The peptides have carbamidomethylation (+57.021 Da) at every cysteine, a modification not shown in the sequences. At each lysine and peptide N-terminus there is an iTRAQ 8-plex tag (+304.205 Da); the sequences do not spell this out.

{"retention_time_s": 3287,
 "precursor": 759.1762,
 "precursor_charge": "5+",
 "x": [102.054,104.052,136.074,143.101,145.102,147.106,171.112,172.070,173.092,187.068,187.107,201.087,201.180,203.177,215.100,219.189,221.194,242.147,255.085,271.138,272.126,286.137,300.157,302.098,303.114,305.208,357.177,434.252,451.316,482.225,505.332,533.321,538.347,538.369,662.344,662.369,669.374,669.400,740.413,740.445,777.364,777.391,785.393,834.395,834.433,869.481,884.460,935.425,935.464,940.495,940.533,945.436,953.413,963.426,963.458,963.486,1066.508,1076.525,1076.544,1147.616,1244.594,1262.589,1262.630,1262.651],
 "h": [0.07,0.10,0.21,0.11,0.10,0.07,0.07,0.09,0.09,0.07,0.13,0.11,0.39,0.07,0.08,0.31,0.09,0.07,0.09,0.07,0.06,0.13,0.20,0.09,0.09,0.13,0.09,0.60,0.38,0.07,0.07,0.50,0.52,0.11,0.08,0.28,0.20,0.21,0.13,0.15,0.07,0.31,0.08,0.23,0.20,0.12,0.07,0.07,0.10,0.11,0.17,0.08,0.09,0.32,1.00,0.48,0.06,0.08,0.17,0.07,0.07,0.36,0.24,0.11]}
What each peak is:
| m/z | ion |
|---|---|
| 451.316 | y1 |
| 538.347 | y2 |
| 669.400 | y3 |
| 740.413 | y4 |
| 869.481 | y5 |
| 940.495 | y6 |
| 434.252 | b1 |
| 533.321 | b2 |
| 662.369 | b3 |
| 777.391 | b4 |
| 963.458 | b6 |
| 1076.544 | b7 |
| 1262.589 | b9 |
| 945.436 | b6-H2O |
| 1244.594 | b9-H2O |
| 505.332 | a2 |
| 935.464 | a6 |
| 171.112 | int VA |
| 172.070 | int GN |
| 173.092 | int AE-CO |
| 187.107 | int VS |
| 201.087 | int AE |
| 215.100 | int DV |
| 242.147 | int VAA |
| 271.138 | int VGN |
| 286.137 | int ADV |
| 300.157 | int GEL |
| 302.098 | int EDG |
| 357.177 | int ADVA |
| 102.054 | imm(E) |
| 104.052 | imm(M) |
| 136.074 | imm(Y) |
Interpretation: EVEDGELADVAAVSAGNNYEVGNMIAEAMSK - 0.90
Elemental formula: C146[13C]14H259N41[15N]2O58S2
Theoretical neutral mass: 3790.8491 Da
Bonds covered: 13 of 30
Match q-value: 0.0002
Precursor neutral mass: 3790.845 Da

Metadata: Source organism: Arachis hypogaea. Sample details: run type: fraction series; material: shell; extract: high-pH reversed-phase peptide fraction; itraq channels: mixed treatment conditions. Enzymatic digestion was performed using trypsin. Spectrometer: TripleTOF 5600.